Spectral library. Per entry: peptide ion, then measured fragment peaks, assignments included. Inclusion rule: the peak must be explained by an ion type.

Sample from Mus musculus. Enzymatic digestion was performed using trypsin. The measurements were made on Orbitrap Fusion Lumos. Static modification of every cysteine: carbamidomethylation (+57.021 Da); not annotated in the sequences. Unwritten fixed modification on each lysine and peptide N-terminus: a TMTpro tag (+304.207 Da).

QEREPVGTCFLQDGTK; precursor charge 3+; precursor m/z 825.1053
120.0802 <21> [Imm-F]
305.2133 <57> [cleaved tag]
433.2715 <25> [b1]
451.3187 <100> [y1]
552.3644 <14> [y2]
562.3145 <10> [b2]
609.3867 <54> [y3]
681.3417 <42> [b9++]
701.3891 <11> [b3-NH3]
718.4141 <11> [b3]
724.4147 <26> [y4]
819.4628 <10> [a4]
830.4291 <27> [b4-NH3]
835.4437 <17> [y5-NH3]
847.4532 <11> [b4]
852.4706 <10> [y5]
932.9604 <14> [b13++]
1593.8323 <19> [a11]
1621.8234 <14> [b11]
1864.9082 <11> [b13]
Reliability: 0.99

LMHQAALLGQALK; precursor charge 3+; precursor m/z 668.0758
110.0709 <28> [Imm-H]
305.2137 <9> [cleaved tag]
390.3025 <4> [a1]
418.2976 <20> [b1]
451.3190 <38> [y1]
549.3378 <29> [b2]
564.4030 <23> [y2]
635.4399 <17> [y3]
658.4020 <10> [a3]
686.3962 <45> [b3]
786.4630 <22> [a4]
814.4545 <82> [b4]
820.5191 <22> [y5]
868.4661 <5> [b5-NH3]
885.4915 <100> [b5]
928.5341 <6> [a6]
933.6031 <8> [y6]
939.5029 <6> [b6-NH3]
956.5285 <91> [b6]
1041.6183 <4> [a7]
1069.6123 <17> [b7]
Reliability: 0.99

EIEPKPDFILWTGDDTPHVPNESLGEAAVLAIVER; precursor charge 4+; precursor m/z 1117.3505
110.0708 <7> [Imm-H]
159.0911 <5> [Imm-W]
175.1184 <9> [y1]
207.1234 <12> [internal-PH-CO]
212.1023 <4> [internal-PN]
235.1182 <15> [internal-PH]
305.2137 <21> [cleaved tag]
334.1865 <3> [internal-PHV]
341.1447 <4> [internal-PNE]
360.1549 <4> [internal-PDF]
434.2561 <12> [b1]
547.3397 <11> [b2]
676.3822 <18> [b3]
700.4340 <4> [y6]
742.4398 <4> [internal-PKPD]
870.5397 <5> [y8]
941.5756 <10> [y9]
1070.6167 <3> [y10]
1127.6387 <15> [y11]
1205.7362 <34> [b5]
1240.7209 <5> [y12]
1327.7542 <13> [y13]
1417.8156 <29> [b7]
1456.7963 <4> [y14]
1536.8877 <4> [a8]
1564.8837 <25> [b8]
1570.8379 <5> [y15]
1649.9735 <9> [a9]
1650.8732 <8> [y16-NH3]
1667.8905 <100> [y16]
1677.9664 <36> [b9]
1766.9572 <7> [y17]
1791.0507 <46> [b10]
1949.1309 <6> [a11]
1977.1285 <9> [b11]
2250.2229 <4> [b14]
2365.2505 <9> [b15]
2466.2983 <8> [b16]
2700.4082 <6> [b18]
Reliability: 0.99

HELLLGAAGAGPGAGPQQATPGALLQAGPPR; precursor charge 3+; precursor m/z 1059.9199
155.0810 <10> [internal-GP]
175.1185 <5> [y1]
198.1231 <3> [internal-PQ-CO]
212.1024 <4> [internal-GPG]
226.1180 <18> [internal-PQ]
255.1445 <6> [y2-NH3]
283.1394 <11> [internal-GPQ]
305.2137 <8> [cleaved tag]
339.2019 <4> [internal-PGAL]
352.1971 <9> [y3-NH3]
354.1763 <10> [internal-PQQ]
369.2235 <7> [y3]
409.2183 <3> [y4-NH3]
411.1976 <5> [internal-GPQQ]
414.2778 <7> [a1]
426.2449 <11> [y4]
442.2722 <17> [b1]
452.2853 <4> [internal-PGALL]
497.2822 <9> [y5]
508.2506 <5> [internal-PGAGPQ]
543.3194 <3> [a2]
571.3145 <39> [b2]
625.3398 <9> [y6]
656.4036 <12> [a3]
684.3981 <58> [b3]
738.4232 <7> [y7]
769.4871 <13> [a4]
797.4819 <56> [b4]
851.5075 <8> [y8]
882.5695 <4> [a5]
910.5652 <31> [b5]
967.5869 <45> [b6]
979.5650 <8> [y10]
1010.6266 <5> [a7]
1038.6237 <36> [b7]
1076.6169 <100> [y11]
1109.6599 <21> [b8]
1166.6813 <25> [b9]
1177.6639 <29> [y12]
1209.7228 <4> [a10]
1237.7184 <13> [b10]
1248.7010 <31> [y13]
1294.7394 <13> [b11]
1359.7354 <6> [y14-NH3]
1376.7574 <16> [y14]
1487.7919 <4> [y15-NH3]
1519.8473 <4> [b14]
1601.8658 <14> [y16]
1658.8883 <15> [y17]
Reliability: 0.99